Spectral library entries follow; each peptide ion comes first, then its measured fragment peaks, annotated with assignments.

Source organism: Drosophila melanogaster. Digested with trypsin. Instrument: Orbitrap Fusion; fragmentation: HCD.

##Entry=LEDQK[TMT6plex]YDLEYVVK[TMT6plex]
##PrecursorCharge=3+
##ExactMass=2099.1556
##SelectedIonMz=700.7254
110.071 <15>
136.075 <59> immonium Y
141.102 <8>
159.113 <58>
175.119 <9>
187.107 <18>
201.123 <14> internal DL-28
215.139 <37> a(2)
217.082 <13>
221.103 <7>
227.960 <11>
229.118 <13> internal DL
230.170 <94> cleaved tag
235.144 <10>
243.134 <35> b(2)
244.092 <10> internal DQ
265.118 <11> internal EY-28
279.097 <9> internal YD
293.113 <8> internal EY
313.243 <8>
316.150 <7>
358.160 <11> b(3)
376.275 <82> y(1)
433.297 <36>
475.344 <100> y(2)
486.324 <10> internal QK[TMT6plex]
548.324 <26>
574.412 <40> y(3)
589.322 <8>
601.349 <13> internal DQK[TMT6plex]
636.356 <16> internal K[TMT6plex]YD
661.407 <8>
737.475 <32> y(4)
747.388 <8>
764.412 <13> internal DQK[TMT6plex]Y
843.479 <8> b(5)
866.515 <11> y(5)
879.438 <23>
1008.484 <10>
1121.565 <18> b(7)
Estimated probability: 99%

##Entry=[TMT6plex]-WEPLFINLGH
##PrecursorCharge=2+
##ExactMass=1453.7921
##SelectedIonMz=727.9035
110.071 <76> immonium H
120.081 <49> immonium F
121.589 <5>
136.076 <15>
136.159 <4>
148.485 <4>
156.076 <100> y(1)
159.091 <5> immonium W
167.092 <13>
175.119 <5>
176.160 <5>
195.088 <17> y(2)-18
200.139 <5>
211.144 <6> internal PL
213.098 <50> y(2)
227.962 <20>
230.169 <26> cleaved tag
233.165 <9> internal LF-28
261.159 <5> internal LF
270.108 <6>
358.211 <7> internal PLF
376.276 <7>
388.255 <6> a(1)
416.248 <18> b(1)
440.225 <6> y(4)
441.248 <5>
478.288 <6>
517.298 <11> a(2)
545.292 <68> b(2)
642.344 <17> b(3)
755.428 <56> b(4)
787.419 <4>
874.502 <28> a(5)
902.496 <54> b(5)
987.592 <6>
1015.579 <10> b(6)
1037.688 <4>
1127.039 <4>
1129.625 <17> b(7)
1211.715 <4>
Estimated probability: 99%